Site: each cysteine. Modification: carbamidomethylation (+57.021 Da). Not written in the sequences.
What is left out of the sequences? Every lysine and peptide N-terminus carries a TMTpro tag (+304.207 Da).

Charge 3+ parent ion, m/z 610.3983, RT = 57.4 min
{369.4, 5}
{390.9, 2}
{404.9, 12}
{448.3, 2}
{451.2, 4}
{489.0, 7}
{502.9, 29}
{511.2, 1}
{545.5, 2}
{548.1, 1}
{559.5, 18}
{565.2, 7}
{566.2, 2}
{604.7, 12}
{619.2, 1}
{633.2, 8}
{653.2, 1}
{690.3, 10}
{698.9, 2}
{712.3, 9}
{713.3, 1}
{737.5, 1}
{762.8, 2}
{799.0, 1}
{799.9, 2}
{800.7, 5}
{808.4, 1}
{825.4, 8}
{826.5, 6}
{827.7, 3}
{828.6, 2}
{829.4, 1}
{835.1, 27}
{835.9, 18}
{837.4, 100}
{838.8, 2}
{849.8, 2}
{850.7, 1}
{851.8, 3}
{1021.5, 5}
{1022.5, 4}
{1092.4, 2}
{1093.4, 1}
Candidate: KAPVLFNK, probability 99%
Formula: C68[13C]21H148N14[15N]6O19
Theoretical neutral mass: 1828.1756 Da
Precursor error: -1.4 ppm
Intensity explained: 40%
Protein: NAD(P) transhydrogenase, mitochondrial (NNT, Q13423)
Residues whose order the peaks leave open: P3-V4
Peak assignments:
{369.4, 5} "b1 2+"
{390.9, 2} "?"
{404.9, 12} "b2 2+"
{448.3, 2} "?"
{451.2, 4} "y1"
{489.0, 7} "?"
{502.9, 29} "b4 2+"
{511.2, 1} "?"
{545.5, 2} "?"
{548.1, 1} "?"
{559.5, 18} "b5 2+"
{565.2, 7} "y2"
{566.2, 2} "y2 iso1"
{604.7, 12} "precursor-H2O 3+"
{619.2, 1} "?"
{633.2, 8} "b6 2+"
{653.2, 1} "?"
{690.3, 10} "b7 2+"
{698.9, 2} "?"
{712.3, 9} "y3"
{713.3, 1} "y3 iso1"
{737.5, 1} "?"
{762.8, 2} "?"
{799.0, 1} "?"
{799.9, 2} "?"
{800.7, 5} "?"
{808.4, 1} "?"
{825.4, 8} "y4"
{826.5, 6} "?"
{827.7, 3} "?"
{828.6, 2} "?"
{829.4, 1} "?"
{835.1, 27} "?"
{835.9, 18} "?"
{837.4, 100} "?"
{838.8, 2} "?"
{849.8, 2} "?"
{850.7, 1} "?"
{851.8, 3} "?"
{1021.5, 5} "y6"
{1022.5, 4} "y6 iso1"
{1092.4, 2} "?"
{1093.4, 1} "?"

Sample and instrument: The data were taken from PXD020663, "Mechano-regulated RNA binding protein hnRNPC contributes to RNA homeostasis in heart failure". The sample was sourced from Homo sapiens. Digested with trypsin. Acquisition: CID on Orbitrap Fusion Lumos. MS2 resolution: low (0.5 m/z tolerance).